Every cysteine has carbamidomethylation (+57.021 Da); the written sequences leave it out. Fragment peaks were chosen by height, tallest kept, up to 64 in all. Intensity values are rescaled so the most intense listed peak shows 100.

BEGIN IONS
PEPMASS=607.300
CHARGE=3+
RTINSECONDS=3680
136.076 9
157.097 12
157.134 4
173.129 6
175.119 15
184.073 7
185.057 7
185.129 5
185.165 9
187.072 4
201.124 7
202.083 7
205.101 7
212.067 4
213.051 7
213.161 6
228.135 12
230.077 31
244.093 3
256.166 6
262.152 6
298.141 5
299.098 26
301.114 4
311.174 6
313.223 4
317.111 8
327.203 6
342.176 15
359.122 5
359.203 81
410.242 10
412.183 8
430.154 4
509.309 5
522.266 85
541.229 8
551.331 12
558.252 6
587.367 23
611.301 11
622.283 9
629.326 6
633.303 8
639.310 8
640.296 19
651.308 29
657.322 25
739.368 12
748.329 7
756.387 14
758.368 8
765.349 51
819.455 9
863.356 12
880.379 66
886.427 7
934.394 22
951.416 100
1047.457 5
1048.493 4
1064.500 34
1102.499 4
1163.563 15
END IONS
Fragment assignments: {"y1": 175.12, "y2": 262.15, "y3": 359.20, "y4": 522.27, "y5": 651.31, "y6": 765.35, "y7": 880.38, "y8": 951.42, "y9": 1064.50, "y10": 1163.56, "b2": 230.08, "b3": 317.11, "b6": 558.25, "b7": 657.32, "b8": 756.39, "y3-NH3": 342.18, "y5-H2O": 633.30, "y6-NH3": 748.33, "y7-NH3": 863.36, "y8-NH3": 934.39, "b2-H2O": 212.07, "b2-NH3": 213.05, "b3-H2O": 299.10, "b4-H2O": 412.18, "b6-NH3": 541.23, "b7-H2O": 639.31, "b7-NH3": 640.30, "b8-NH3": 739.37, "a2": 202.08, "a7": 629.33, "internal GV": 157.10, "internal LA-CO": 157.13, "internal SL-CO": 173.13, "internal LA": 185.13, "internal VI-CO": 185.17, "internal AD": 187.07, "internal SL": 201.12, "internal VI": 213.16, "internal AGV": 228.14, "internal NE": 244.09, "internal GVV": 256.17, "internal ADN": 301.11, "internal AGVV": 327.20, "internal DNE": 359.12, "internal ADNE": 430.15, "imm(Y)": 136.08}
Candidate: NDSLAGVVIADNEYPSR [99%]
Molecular formula: C77H122N22O29
Calculated monoisotopic mass: 1818.8748 Da
Bond coverage: 13 of 16
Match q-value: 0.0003
Organism: Homo sapiens
Precursor neutral mass: 1818.878 Da
Order not shown by the fragments: N1-D2, L4-G6

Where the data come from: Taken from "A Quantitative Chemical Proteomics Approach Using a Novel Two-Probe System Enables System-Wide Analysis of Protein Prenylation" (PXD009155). Organisms in this study: Homo sapiens and Mus musculus. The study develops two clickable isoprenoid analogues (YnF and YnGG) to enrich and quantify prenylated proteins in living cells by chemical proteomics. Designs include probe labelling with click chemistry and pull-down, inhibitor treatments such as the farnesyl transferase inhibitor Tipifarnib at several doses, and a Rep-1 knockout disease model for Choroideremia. Digestion was done with trypsin. The instrument was Q Exactive.